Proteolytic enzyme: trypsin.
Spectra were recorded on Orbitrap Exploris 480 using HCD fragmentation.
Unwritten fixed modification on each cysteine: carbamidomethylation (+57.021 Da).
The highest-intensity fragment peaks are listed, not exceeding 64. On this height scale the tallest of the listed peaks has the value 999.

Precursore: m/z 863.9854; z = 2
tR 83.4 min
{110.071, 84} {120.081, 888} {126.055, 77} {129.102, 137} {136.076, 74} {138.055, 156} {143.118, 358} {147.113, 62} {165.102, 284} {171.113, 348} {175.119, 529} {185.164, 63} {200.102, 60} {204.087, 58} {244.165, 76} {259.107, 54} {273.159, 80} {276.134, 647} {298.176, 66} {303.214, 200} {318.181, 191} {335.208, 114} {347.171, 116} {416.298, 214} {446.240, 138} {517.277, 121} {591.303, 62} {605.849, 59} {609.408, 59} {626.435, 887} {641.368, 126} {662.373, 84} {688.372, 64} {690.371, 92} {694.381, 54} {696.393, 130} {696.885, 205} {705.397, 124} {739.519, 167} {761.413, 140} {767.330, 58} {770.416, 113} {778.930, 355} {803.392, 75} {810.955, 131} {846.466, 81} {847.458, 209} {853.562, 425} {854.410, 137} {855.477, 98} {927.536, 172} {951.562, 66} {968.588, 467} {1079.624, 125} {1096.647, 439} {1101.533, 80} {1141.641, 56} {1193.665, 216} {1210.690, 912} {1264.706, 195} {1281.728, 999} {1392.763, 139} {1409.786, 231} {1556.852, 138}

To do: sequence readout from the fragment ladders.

The uncharged mass of the precursor at m/z 863.9854 (2+) is 1725.956 Da.

Reading from the C-terminal end, the y series starts at water plus a proton (19.018):
y1 175.119: +156.101 = R
y2 303.214: +128.095 = K
y3 416.298: +113.084 = L/I
y5 626.435: +210.137 = a gap, perhaps L/I + P
y6 739.519: +113.084 = L/I
y7 853.562: +114.043 = N
y8 968.588: +115.026 = D
y9 1096.647: +128.059 = Q
y10 1210.690: +114.043 = N
y11 1281.728: +71.038 = A
y12 1409.786: +128.058 = Q
y13 1556.852: +147.066 = F
Step from the last y ion to MH+: 170.11 = a gap, perhaps A + V, or G + L/I

b-ion ladder, read starting at the N-terminus, from a single proton (1.007):
b2 171.113: +170.106 = a gap, perhaps A + V, or G + L/I
b3 318.181: +147.068 = F
b4 446.240: +128.059 = Q
b5 517.277: +71.037 = A
b? 1101.533: +584.256 = a gap that this step does not resolve

Putting the steps together: [170.106]FQANQDNL[210.137]LKR. This is not a full sequence. I and L are not distinguished.

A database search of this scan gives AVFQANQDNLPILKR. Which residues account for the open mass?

AV weighs 170.106, for the gap of 170.106.
PI weighs 210.137, for the gap of 210.137.
Its calculated mass is 1725.953 Da, and the precursor gives 1725.956.

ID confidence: 99%
Matched peaks: 1281.728 -> y11; 1210.690 -> y10; 120.081 -> Imm-F; 626.435 -> y5; 276.134 -> int FQ; 175.119 -> y1; 968.588 -> y8; 1096.647 -> y9; 853.562 -> y7; 143.118 -> a2; 778.930 -> y13²⁺; 171.113 -> b2; 1409.786 -> y12; 1193.665 -> y10-NH3; 416.298 -> y3; 696.885 -> y12-NH3²⁺; 303.214 -> y2; 1264.706 -> y11-NH3; 318.181 -> b3; 739.519 -> y6; 1392.763 -> y12-NH3; 1556.852 -> y13; 446.240 -> b4; 696.393 -> y12-H2O²⁺; 641.368 -> y11²⁺; 1079.624 -> y9-NH3; 705.397 -> y12²⁺; 517.277 -> b5; 347.171 -> int FQA; 770.416 -> y13-NH3²⁺; 855.477 -> p-NH3²⁺; 1101.533 -> b10; 951.562 -> y8-NH3; 200.102 -> int QA; 609.408 -> y5-NH3; 605.849 -> y10²⁺